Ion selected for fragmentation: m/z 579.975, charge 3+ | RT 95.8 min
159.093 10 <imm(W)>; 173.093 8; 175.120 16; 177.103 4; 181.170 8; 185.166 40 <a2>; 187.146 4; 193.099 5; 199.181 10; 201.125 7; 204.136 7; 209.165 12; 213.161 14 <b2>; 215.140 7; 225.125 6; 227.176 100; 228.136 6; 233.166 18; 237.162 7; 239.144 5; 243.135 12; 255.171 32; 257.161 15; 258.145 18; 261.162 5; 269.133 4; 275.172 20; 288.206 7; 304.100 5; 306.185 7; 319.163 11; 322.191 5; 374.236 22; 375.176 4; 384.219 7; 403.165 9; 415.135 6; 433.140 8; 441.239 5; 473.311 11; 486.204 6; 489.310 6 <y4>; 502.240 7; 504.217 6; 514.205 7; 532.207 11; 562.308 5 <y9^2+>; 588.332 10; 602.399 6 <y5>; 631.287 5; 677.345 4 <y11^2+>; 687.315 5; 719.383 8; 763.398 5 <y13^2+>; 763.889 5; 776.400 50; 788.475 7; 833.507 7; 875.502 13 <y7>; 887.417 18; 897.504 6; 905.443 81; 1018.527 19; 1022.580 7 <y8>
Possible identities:
  IVTADDTFAW[Oxidation]IDKVK (confidence 0.25)
Observed mass: 1736.903 Da

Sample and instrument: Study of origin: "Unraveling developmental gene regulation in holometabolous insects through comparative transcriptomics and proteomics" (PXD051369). The sample comes from Bombyx mori. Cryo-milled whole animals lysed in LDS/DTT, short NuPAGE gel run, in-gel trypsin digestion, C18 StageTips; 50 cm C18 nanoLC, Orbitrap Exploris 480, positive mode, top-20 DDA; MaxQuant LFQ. The sample: material: whole animal; time: pupa, day 3 post-pupation; stage: pupa. Protease: trypsin. Fragment spectra were generated by HCD and measured on Orbitrap Exploris 480.